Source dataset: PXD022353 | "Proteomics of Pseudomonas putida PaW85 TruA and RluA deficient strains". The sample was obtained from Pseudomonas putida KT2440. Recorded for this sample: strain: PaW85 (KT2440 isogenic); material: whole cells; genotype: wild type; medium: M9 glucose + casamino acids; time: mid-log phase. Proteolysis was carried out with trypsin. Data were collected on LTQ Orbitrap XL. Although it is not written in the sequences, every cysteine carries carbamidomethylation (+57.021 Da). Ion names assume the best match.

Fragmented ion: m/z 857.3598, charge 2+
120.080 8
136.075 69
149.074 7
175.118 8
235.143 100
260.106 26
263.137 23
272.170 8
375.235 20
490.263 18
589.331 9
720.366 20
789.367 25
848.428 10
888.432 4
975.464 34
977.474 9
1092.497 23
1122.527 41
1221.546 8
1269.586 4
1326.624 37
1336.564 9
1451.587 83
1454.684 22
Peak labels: a2 at 235.14, y12 at 1451.59, immonium Y at 136.08, int. QM at 260.11, y9 at 1092.50, b2 at 263.14, y6 at 720.37, y3 at 375.24, y4 at 490.26, y7 at 848.43, y8 at 977.47, y5 at 589.33, y11 at 1336.56, y1 at 175.12, y10 at 1221.55
Interpretation: YVDDEDEQMVDSLR (high, 90%)
Monoisotopic mass: 1712.7199 Da | Precursor mass error: -8.7 ppm | Explained intensity: 70% | Cleavages seen: 11 of 13 | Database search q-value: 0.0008 | Species: Pseudomonas putida | Observed mass: 1712.705 Da